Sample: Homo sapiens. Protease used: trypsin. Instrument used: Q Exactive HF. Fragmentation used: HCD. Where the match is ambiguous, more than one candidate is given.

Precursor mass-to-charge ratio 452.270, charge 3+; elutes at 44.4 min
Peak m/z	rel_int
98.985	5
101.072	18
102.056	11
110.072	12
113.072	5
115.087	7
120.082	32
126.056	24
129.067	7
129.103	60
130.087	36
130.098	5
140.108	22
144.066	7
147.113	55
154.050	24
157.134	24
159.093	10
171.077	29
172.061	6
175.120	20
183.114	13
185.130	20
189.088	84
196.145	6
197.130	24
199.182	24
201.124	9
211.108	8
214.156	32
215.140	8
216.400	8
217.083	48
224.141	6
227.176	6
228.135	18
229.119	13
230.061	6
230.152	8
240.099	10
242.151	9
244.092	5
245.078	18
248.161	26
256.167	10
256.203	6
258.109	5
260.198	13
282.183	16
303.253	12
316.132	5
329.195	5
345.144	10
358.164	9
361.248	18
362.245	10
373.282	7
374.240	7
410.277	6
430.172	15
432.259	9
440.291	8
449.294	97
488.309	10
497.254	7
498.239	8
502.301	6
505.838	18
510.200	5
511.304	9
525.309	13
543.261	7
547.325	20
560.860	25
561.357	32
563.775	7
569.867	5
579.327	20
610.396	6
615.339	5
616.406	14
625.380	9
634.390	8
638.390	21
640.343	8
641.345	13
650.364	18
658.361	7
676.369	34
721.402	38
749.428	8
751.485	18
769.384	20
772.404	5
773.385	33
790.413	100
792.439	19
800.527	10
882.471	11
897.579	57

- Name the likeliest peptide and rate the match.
  SEQLPK[+56.0262]KDIIK
ID confidence: 90%
Close rivals: nothing close

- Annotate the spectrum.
  y1 +K (147.113), y2 +I (260.198), y3 +I (373.282), y4 +D (488.309), y5 +K (616.406), y6 +K[+56.0262] (800.527), y7 +P (897.579), y7++ (449.294), y8++ +L (505.838), y9++ +Q (569.867), y10++ +E (634.390), b2 +SE (217.083), b3 +Q (345.144), y1-H2O (129.103), y1-NH3 (130.087), y7-H2O++ (440.291), y9-H2O++ (560.860), y9-NH3++ (561.357), y10-H2O++ (625.380), a2 (189.088), internal PK[+56.0262]K (410.277), internal PK[+56.0262]KD (525.309), internal PK[+56.0262]KDI (638.390), imm Q (101.072), imm E (102.056)

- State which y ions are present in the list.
  y1, y2, y3, y4, y5, y6, y7, y8, y9 and y10.

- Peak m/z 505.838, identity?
  The identity of the m/z 505.838 peak is y8++: the last 8 residues (LPKKDIIK), charge 2+.

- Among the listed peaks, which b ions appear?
  b2 and b3.